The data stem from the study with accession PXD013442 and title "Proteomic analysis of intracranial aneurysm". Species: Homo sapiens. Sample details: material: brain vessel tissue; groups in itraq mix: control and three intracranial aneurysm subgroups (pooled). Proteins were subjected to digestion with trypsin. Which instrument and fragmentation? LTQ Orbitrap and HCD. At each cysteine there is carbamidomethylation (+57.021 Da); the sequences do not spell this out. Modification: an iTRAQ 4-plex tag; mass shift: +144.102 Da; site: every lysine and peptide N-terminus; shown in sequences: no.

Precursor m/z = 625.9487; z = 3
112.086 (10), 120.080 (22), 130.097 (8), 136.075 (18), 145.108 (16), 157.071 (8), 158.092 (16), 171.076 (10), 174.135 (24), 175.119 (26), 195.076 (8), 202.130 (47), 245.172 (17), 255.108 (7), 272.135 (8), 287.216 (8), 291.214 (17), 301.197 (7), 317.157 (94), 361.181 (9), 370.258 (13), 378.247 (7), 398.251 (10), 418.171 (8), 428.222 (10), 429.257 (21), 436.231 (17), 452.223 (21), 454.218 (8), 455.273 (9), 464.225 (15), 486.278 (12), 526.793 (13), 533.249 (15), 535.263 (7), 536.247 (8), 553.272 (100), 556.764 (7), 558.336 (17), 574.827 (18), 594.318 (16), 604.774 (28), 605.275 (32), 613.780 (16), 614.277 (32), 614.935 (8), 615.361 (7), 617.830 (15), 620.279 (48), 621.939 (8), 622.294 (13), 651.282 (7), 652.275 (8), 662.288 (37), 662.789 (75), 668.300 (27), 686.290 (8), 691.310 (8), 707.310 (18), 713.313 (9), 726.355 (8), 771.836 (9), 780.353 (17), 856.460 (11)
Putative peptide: GDFSSANNRDN[Deamidated]TYNR
Estimated confidence: 0.99
Also possible: none close
Chemical formula: C73[13C]3H114N25[15N]O30; Monoisotopic mass: 1874.8265 Da; Share of listed intensity explained: 55%; Bond coverage: 7 of 14; Species: Homo sapiens; Neutral mass: 1874.824 Da; Order taken from the database: S4-D10, Y13-N14
Peak labels: imm. R-NH3 = 112.086, imm. F = 120.080, imm. Y = 136.075, intact tag = 145.108, y_1-NH3 = 158.092, a_1 = 174.135, y_1 = 175.119, b_1 = 202.130, y_2-NH3 = 272.135, b_2 = 317.157, a_3 = 436.231, y_3 = 452.223, b_3 = 464.225, b_4-H2O = 533.249, y_4-H2O = 535.263, y_4-NH3 = 536.247, y_4 = 553.272, b_10 2+ = 604.774, b_10 2+ isotope = 605.275, prec-NH3 3+ = 620.279, b_11 2+ = 662.288, y_5 = 668.300, b_6-H2O = 691.310, y_13-NH3 2+ = 771.836